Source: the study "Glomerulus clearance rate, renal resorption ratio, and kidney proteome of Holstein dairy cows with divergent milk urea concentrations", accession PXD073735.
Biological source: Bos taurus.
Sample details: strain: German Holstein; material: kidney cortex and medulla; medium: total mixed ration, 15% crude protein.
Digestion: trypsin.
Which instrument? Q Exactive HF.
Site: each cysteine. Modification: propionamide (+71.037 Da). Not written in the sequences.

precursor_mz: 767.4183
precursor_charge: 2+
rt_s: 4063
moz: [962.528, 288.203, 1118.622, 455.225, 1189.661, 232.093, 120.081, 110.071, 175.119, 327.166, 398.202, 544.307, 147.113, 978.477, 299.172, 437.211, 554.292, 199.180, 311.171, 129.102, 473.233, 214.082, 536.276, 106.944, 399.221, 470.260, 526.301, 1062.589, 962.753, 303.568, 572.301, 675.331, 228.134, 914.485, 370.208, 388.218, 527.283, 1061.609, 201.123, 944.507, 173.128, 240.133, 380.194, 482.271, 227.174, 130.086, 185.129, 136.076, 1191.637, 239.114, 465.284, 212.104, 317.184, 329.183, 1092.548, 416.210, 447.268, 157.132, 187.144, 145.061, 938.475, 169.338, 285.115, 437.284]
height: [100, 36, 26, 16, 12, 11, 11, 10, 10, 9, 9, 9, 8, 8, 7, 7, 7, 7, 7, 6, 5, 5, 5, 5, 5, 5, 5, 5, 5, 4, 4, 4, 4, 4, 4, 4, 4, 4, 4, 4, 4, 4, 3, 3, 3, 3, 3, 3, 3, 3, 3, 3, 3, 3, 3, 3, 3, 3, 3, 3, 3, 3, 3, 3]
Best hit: SGSLAGVPTYVVDLR, 99%
PTMs: none
Error: +1.4 ppm
Matched intensity: 64%
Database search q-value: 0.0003
Source protein: Threonine aldolase 1 (THA1, F1MVX8)
Location: 59-73
Residues whose order the peaks leave open: S1-G2, P8-D13
Assignments: 175.119 = y1; 288.203 = y2; 962.528 = y8; 1061.609 = y9; 1118.622 = y10; 1189.661 = y11; 145.061 = b2; 232.093 = b3; 416.210 = b5; 473.233 = b6; 572.301 = b7; 944.507 = y8-H2O; 214.082 = b3-H2O; 327.166 = b4-H2O; 398.202 = b5-H2O; 455.225 = b6-H2O; 554.292 = b7-H2O; 388.218 = a5; 544.307 = a7; 157.132 = LA-CO internal; 173.128 = SL-CO internal; 185.129 = LA internal; 201.123 = SL internal; 228.134 = AGV internal; 329.183 = GSLA internal; 675.331 = PTYVVD internal; 136.076 = immonium Y